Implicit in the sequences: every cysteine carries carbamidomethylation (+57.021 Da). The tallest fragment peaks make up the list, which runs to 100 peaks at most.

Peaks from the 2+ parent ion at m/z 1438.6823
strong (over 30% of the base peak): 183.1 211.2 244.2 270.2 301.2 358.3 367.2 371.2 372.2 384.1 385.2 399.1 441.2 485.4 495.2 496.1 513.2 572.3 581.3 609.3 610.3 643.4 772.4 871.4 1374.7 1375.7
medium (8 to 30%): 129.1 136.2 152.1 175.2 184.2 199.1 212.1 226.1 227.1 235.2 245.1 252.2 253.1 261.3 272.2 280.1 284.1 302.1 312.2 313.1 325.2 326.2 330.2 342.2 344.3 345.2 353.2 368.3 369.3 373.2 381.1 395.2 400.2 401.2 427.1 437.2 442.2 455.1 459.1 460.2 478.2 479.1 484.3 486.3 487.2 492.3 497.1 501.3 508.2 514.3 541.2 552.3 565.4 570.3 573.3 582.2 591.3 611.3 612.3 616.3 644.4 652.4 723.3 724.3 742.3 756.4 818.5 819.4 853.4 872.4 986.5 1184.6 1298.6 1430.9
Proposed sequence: NPGDEPIFTSTLELDM(+15.99)NDVEASLAGPK [99%]
Modified residues: oxidation on M16 | Theoretical neutral mass: 2875.3433 Da | Precursor error: +2.3 ppm | Matched intensity: 34% | Bond coverage: 13 of 26 | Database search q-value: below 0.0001 | Species: Escherichia coli | Measured neutral mass: 2875.350 Da
Fragment matches: b5-NH3 (496.1), y3 (301.2), y7 (643.4), y4 (372.2), y6 (572.3), b5 (513.2), y2 (244.2), y8 (772.4), y5 (485.4), y9 (871.4), b5-H2O (495.2), b4 (384.1), y6 13C (573.3), b2 (212.1), y2-NH3 (227.1), b5 13C (514.3), b5-NH3 13C (497.1), y2-H2O (226.1), y10 (986.5), y9 13C (872.4), y7 13C (644.4), y1-H2O (129.1), y3-NH3 (284.1), b8-NH3 or y9-H2O (853.4), b3-NH3 (252.2), b7 (723.3)

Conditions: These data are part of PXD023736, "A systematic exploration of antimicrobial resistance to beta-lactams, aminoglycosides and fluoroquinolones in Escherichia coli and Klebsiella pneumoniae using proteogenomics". The sample was taken from Escherichia coli. Recorded for this sample: material: cell pellet; medium: Mueller-Hinton II broth; time: overnight culture. Peptides were generated by digestion with trypsin. Instrument: Orbitrap Fusion Lumos (fragmentation by HCD). Expect fragment mass errors of up to 0.5 m/z.